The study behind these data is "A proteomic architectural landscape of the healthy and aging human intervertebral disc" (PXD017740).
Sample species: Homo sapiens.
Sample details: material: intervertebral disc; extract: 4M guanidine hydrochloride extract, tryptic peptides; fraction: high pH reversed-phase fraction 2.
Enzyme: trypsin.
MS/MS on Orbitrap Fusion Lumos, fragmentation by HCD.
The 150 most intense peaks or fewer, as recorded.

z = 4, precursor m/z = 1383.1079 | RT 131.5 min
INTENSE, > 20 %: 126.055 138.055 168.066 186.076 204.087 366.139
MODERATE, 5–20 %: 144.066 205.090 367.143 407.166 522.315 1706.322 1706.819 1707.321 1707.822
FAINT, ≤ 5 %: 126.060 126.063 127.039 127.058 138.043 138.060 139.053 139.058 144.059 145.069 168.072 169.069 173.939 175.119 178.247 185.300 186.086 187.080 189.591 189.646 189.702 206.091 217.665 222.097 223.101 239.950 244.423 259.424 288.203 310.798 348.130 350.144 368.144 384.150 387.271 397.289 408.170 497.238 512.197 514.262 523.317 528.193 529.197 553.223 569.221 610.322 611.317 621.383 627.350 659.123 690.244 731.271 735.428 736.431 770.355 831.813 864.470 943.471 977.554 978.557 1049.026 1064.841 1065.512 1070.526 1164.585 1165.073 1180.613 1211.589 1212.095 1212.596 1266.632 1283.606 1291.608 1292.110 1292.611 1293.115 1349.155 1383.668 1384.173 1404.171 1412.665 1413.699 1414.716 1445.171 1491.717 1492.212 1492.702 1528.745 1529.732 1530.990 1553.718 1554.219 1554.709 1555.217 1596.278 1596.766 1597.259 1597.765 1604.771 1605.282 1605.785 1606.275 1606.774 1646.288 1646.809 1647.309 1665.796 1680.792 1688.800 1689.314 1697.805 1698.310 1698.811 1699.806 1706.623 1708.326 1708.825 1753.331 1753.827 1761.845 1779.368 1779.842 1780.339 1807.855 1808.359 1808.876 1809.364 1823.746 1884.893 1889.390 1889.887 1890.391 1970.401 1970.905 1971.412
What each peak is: ox HexNAc fragment at 138.055, ox HexNAc fragment isotope at 139.058, ox HexNAc fragment at 144.066, ox HexNAc fragment isotope at 145.069, ox HexNAc-2H2O at 168.066, ox HexNAc-2H2O isotope at 169.069, ox HexNAc-H2O at 186.076, ox HexNAc-H2O isotope at 187.080, ox HexNAc at 204.087, ox HexNAc isotope at 205.090, ox HexNAc 2nd isotope at 206.091, ox HexHexNAc at 366.139, ox HexHexNAc isotope at 367.143, ox HexHexNAc 2nd isotope at 368.144, y4 at 522.315, y4 isotope at 523.317, ox Hex2HexNAc at 528.193, ox Hex2HexNAc isotope at 529.197, int(PNDLVA) at 610.322, y6 at 735.428, y6 isotope at 736.431, y8 at 977.554, y8 isotope at 978.557, y21++ at 1211.589, y21++ isotope at 1212.095, y21++ 2nd isotope at 1212.596, y22++ at 1291.608, y22++ isotope at 1292.110, y22++ 2nd isotope at 1292.611, y22++ 3rd isotope at 1293.115, y12 at 1413.699, Y0++ at 1604.771, Y0++ isotope at 1605.282, Y0++ 2nd isotope at 1605.785, Y0++ 3rd isotope at 1606.275, Y1++ at 1706.322, Y1++ isotope at 1706.819, Y1++ 2nd isotope at 1707.321, Y1++ 3rd isotope at 1707.822
Possible sequences:
* INGTQIC(+57.02)PNDLVAFHDFSSDLENVPHLR plus an N-glycan near 2321 Da; its composition is open | 90%
Neutral mass: 5528.402 Da